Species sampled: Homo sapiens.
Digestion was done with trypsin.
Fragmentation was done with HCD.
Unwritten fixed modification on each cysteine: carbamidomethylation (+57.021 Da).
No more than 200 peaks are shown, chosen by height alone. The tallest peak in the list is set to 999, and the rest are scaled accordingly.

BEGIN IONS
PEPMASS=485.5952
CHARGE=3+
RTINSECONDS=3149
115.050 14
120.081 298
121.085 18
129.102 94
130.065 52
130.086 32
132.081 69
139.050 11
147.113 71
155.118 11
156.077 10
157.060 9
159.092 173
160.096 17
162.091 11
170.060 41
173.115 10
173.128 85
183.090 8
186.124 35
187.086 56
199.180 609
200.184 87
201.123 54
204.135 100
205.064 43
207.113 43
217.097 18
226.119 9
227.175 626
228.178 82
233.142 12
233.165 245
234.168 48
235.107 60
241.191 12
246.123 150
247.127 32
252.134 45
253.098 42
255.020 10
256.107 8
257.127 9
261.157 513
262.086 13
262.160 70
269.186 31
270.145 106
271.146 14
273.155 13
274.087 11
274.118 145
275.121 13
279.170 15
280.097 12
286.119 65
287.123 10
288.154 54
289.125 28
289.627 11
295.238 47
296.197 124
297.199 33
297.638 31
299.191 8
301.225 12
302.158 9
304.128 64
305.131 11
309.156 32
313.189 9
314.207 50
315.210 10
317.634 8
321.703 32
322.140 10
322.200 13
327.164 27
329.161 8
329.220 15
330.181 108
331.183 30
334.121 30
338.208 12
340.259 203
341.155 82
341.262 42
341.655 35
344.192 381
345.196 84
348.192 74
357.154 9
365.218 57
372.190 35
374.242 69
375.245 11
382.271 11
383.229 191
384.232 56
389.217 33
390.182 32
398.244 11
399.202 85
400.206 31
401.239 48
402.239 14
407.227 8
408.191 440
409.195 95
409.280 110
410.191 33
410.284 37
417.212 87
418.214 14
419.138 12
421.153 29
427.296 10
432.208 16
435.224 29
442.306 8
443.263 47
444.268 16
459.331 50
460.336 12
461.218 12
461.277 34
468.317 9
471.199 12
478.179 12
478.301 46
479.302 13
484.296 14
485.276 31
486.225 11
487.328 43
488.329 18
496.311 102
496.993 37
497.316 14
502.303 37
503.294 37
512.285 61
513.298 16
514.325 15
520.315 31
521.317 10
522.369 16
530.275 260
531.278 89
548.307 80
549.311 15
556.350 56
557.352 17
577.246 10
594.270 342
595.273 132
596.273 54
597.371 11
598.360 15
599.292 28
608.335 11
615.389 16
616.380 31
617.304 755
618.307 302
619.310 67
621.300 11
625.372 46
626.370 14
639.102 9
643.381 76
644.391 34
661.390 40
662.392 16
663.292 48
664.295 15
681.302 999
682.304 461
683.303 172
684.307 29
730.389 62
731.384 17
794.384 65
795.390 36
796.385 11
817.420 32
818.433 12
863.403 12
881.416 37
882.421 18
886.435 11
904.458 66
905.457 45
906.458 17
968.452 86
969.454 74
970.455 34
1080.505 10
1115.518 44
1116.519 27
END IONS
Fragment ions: 681.302 is y6 | 617.304 is y6-64 | 227.175 is b2 | 199.180 is a2 | 261.157 is y3 | 682.304 is y6 isotope | 408.191 is y4 | 344.192 is y4-64 | 594.270 is y5 | 618.307 is y6-64 isotope | 120.081 is imm F | 530.275 is y5-64 | 340.259 is b3 | 159.092 is imm W | 683.303 is y6 2nd isotope | 246.123 is internal SW-28 | 274.118 is internal SW | 595.273 is y5 isotope | 330.181 is internal IFS-18 | 270.145 is internal SSI-18 | 204.135 is y2 | 409.195 is y4 isotope | 129.102 is y1-18 | 531.278 is y5-64 isotope | 200.184 is a2 isotope | 968.452 is y9 | 173.128 is internal SI-28 | 345.196 is y4-64 isotope | 228.178 is b2 isotope | 341.155 is y6(2+) | 643.381 is b6-18 | 348.192 is internal IFS | 969.454 is y9 isotope | 147.113 is y1 | 262.160 is y3 isotope | 374.242 is internal LIF | 619.310 is y6-64 2nd isotope | 794.384 is y7 | 304.128 is internal FSS-18 | 730.389 is y7-64 | 235.107 is internal FS | 556.350 is b5-18 | 201.123 is internal SI | 596.273 is y5 2nd isotope | 288.154 is internal SSI | 459.331 is a4 | 663.292 is y6-18 | 1115.518 is y10 | 207.113 is internal FS-28 | 205.064 is internal M(ox)G | 487.328 is b4 | 341.262 is b3 isotope | 661.390 is b6 | 881.416 is y8 | 795.390 is y7 isotope | 186.124 is y2-18 | 341.655 is y6(2+) isotope | 461.277 is internal LIFS | 970.455 is y9 2nd isotope | 247.127 is internal SW-28 isotope | 817.420 is y8-64 | 309.156 is y6-64(2+) | 130.086 is y1-17 | 390.182 is y4-18 | 297.638 is y5(2+) | 331.183 is internal IFS-18 isotope | 334.121 is internal WM(ox) | 684.307 is y6 3rd isotope | 421.153 is internal SWM(ox) | 435.224 is internal IFSS | 289.125 is y5-17(2+) | 1116.519 is y10 isotope | 217.097 is internal FS-18 | 488.329 is b4 isotope | 121.085 is imm F isotope | 882.421 is y8 isotope | 557.352 is b5-18 isotope | 160.096 is imm W isotope | 432.208 is y8-18(2+) | 662.392 is b6 isotope | 664.295 is y6-18 isotope | 115.050 is internal GG | 271.146 is internal SSI-18 isotope | 262.086 is internal M(ox)GG | 275.121 is internal SW isotope | 460.336 is a4 isotope | 863.403 is y8-18 | 478.179 is internal SWM(ox)G | 375.245 is internal LIF isotope | 305.131 is internal FSS-18 isotope | 289.627 is y5-17(2+) isotope | 322.140 is internal FSS | 577.246 is y5-17 | 256.107 is internal SW-18
Likeliest peptide: LLIFSSISWM(ox)GGK, probability 99%
Elemental formula: C68H107N15O18S
Calculated mass: 1453.7639 Da
Mass error: -0.1 ppm
Explained intensity: 76%
Protein: Cell cycle control protein 50B (TMEM30B, Q3MIR4)
Organism: Homo sapiens
Neutral mass: 1453.764 Da
Order not shown by the fragments: none